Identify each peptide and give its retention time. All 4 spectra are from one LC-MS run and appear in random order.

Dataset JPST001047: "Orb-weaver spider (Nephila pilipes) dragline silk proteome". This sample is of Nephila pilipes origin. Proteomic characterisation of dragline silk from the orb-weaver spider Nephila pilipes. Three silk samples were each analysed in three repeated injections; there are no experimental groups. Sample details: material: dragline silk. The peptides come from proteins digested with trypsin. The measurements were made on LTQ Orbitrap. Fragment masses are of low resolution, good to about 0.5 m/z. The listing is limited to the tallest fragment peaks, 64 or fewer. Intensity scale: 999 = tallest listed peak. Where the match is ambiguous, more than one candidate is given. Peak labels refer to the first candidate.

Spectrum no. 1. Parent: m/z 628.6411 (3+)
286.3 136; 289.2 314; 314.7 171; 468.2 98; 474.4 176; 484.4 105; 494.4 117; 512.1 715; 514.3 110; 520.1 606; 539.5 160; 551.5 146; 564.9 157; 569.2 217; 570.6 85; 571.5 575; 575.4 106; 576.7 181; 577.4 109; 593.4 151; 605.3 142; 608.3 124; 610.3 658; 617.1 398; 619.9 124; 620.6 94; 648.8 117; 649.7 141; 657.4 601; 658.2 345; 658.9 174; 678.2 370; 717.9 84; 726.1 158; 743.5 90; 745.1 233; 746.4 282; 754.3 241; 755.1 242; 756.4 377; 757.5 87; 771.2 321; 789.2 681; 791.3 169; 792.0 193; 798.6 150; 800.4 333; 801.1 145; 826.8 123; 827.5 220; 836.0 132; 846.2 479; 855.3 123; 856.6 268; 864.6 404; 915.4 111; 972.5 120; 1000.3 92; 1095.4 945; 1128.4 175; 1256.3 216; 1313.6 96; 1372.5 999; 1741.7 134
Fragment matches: y6++ = 286.3, y3 = 289.2, y7++ = 314.7, b7 = 512.1, y11++ = 520.1, b14++ = 564.9, b8 = 569.2, y6 = 571.5, b9-H2O = 608.3, y7-H2O = 610.3, b15-H2O++ = 619.9, b16++ = 657.4, y16++ = 743.5, y8 = 756.4, y8 isotope = 757.5, b10 = 789.2, b19++ = 798.6, y18++ = 800.4, b20++ = 826.8, y19++ = 836.0, b11 = 846.2, b21++ = 855.3, b13 = 1000.3, y12 = 1095.4, b14 = 1128.4, b16 = 1313.6, y15 = 1372.5, y20 = 1741.7
Hits:
- AAAAGGLGGYGPGQQGPGQGGR: 99%
RT: 40.4 min

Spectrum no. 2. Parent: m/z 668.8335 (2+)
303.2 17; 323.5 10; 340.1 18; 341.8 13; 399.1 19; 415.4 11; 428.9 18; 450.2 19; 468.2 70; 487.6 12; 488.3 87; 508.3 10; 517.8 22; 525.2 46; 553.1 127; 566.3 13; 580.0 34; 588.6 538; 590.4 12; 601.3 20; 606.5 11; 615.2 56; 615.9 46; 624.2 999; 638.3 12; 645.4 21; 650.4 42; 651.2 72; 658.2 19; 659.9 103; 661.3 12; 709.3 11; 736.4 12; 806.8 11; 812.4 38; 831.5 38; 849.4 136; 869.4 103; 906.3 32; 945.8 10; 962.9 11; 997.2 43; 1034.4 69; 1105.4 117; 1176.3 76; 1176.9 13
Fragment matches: b5 = 468.2, y7 = 488.3, b6 = 525.2, a8 = 651.2, parent-H2O++ = 659.9, y11 = 812.4, b10-H2O = 831.5, b10 = 849.4, y12 = 869.4, b11 = 906.3, b13 = 1034.4, b14 = 1105.4, b15 = 1176.3
Hits:
- GPGQQGPGGLGGAAAAA: 99%
RT: 41.0 min

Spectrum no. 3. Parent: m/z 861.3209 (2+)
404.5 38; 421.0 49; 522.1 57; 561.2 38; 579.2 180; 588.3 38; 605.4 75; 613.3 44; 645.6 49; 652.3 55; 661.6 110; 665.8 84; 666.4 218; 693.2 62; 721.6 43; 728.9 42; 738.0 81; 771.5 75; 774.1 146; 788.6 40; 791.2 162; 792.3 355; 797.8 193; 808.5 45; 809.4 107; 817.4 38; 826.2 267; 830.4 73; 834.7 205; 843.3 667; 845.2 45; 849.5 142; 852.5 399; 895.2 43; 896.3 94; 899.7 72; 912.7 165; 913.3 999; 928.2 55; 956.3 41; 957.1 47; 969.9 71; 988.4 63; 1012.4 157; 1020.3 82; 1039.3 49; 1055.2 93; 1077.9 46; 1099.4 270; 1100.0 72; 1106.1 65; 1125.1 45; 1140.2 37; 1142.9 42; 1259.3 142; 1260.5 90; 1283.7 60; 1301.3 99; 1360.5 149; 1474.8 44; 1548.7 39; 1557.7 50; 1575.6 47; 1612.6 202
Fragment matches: y3 = 421.0, y4 = 522.1, y5-H2O = 561.2, y5 = 579.2, b6-NH3 = 693.2, y13++ = 738.0, b7-H2O = 791.2, b7-NH3 = 792.3, b7 = 809.4, y7 = 826.2, parent-H2O++ = 852.5, y8-H2O = 895.2, b8 = 896.3, y8 = 913.3, y9 = 1012.4, b9-NH3 = 1039.3, y10 = 1099.4, y11 = 1259.3, b12 = 1301.3, y12 = 1360.5
Hits:
- C[+57.0215]SNTC[+57.0215]SVSC[+57.0215]SGTNC[+57.0215]K: 99%
RT: 21.9 min

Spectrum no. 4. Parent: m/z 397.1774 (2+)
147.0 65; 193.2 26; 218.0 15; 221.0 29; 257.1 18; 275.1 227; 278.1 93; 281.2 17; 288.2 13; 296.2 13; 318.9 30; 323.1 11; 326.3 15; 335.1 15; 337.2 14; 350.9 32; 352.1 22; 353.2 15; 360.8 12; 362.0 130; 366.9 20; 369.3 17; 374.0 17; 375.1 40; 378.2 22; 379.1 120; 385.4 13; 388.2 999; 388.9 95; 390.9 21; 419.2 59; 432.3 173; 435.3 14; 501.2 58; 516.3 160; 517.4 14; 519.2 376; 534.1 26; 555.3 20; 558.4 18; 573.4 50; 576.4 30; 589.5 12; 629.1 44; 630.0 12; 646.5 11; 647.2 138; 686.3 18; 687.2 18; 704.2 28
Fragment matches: y2 = 147.0, a2 = 193.2, b2 = 221.0, y4 = 275.1, b3 = 278.1, y5 = 362.0, b4 = 375.1, parent-H2O++ = 388.2, y6 = 419.2, b5 = 432.3, b6-H2O = 501.2, y7 = 516.3, y7 isotope = 517.4, b6 = 519.2, y8-H2O = 555.3, y8 = 573.4, b7 = 576.4, b8-H2O = 629.1, b8-H2O isotope = 630.0, b8 = 647.2, b9 = 704.2
Hits:
- GYGPGSGAGA: 99%
RT: 29.0 min